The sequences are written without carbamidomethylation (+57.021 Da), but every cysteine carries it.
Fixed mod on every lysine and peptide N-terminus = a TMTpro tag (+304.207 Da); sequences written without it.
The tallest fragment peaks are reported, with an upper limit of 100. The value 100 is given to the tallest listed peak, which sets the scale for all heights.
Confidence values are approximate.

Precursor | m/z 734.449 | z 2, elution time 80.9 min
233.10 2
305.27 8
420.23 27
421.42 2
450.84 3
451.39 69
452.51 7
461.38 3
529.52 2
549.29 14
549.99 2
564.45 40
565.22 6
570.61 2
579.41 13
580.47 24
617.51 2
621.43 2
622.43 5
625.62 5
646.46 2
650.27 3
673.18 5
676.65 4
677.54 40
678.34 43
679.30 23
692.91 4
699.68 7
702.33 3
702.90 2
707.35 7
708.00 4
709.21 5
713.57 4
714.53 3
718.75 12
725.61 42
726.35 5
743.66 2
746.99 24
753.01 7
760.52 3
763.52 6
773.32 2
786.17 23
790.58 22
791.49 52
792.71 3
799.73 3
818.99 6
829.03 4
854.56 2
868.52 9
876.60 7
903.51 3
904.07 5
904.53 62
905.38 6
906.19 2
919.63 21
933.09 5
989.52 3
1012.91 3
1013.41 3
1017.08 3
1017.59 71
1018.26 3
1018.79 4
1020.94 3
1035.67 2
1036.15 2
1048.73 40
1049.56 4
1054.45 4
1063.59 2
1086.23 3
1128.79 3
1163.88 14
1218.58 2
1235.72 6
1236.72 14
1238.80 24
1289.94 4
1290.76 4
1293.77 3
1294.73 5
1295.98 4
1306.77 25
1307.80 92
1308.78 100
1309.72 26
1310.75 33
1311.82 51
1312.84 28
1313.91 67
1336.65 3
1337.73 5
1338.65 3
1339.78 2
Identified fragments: 451.39 is y1 +K | 564.45 is y2 +L | 677.54 is y3 +L | 790.58 is y4 +I | 919.63 is y5 +E | 1048.73 is y6 +E | 420.23 is b1 +D | 549.29 is b2 +E | 678.34 is b3 +E | 791.49 is b4 +I | 904.53 is b5 +L | 1017.59 is b6 +L | 650.27 is a3 | 725.61 is precursor-18^2 | 421.42 is b1 isotope | 452.51 is y1 isotope | 679.30 is b3 isotope | 905.38 is b5 isotope | 1049.56 is y6 isotope
Putative peptide: DEEILLK
Confidence: very high, 98%
Bonds covered: 6 of 6
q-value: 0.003
Protein match: Rod cGMP-specific 3',5'-cyclic phosphodiesterase subunit alpha (Pde6a, P27664)
Protein positions: 207-213
Order taken from the database: none

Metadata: Source organism: Mus musculus. The sample: material: retina; mixed conditions: nine mouse strains at 4, 12 and 18 months, both sexes, plus pooled carrier channel. Proteins were cut into peptides with trypsin. Acquisition details: instrument Orbitrap Eclipse, fragmentation CID. Expect fragment mass errors of up to 0.5 m/z.